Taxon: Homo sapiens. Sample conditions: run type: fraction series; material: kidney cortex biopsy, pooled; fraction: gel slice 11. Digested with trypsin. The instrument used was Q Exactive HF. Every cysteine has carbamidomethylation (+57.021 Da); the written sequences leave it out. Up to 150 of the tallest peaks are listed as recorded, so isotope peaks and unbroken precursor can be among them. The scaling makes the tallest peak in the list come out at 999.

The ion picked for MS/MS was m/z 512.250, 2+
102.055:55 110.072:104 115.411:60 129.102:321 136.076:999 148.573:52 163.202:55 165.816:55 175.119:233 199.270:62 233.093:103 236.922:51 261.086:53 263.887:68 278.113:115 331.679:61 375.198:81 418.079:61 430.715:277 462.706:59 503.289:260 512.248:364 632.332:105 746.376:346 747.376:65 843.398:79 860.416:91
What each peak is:
m/z 175.119: y1 +R
m/z 375.198: y3 +AE
m/z 503.289: y4 +K
m/z 632.332: y5 +E
m/z 746.376: y6 +N
m/z 860.416: y7 +N
m/z 430.715: y7^2
m/z 278.113: b2 +YN
m/z 843.398: y7-NH3
m/z 261.086: b2-NH3
m/z 512.248: p^2
m/z 102.055: imm(E)
m/z 136.076: imm(Y)
m/z 747.376: y6 isotope
Best match: YNNEKAER
Conf.: probable, 90%
Mods: none
Chemical formula: C42H66N14O16
Matched intensity: 74%
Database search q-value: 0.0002
From protein: Interferon-induced, double-stranded RNA-activated protein kinase (EIF2AK2, P19525)
Organism: Homo sapiens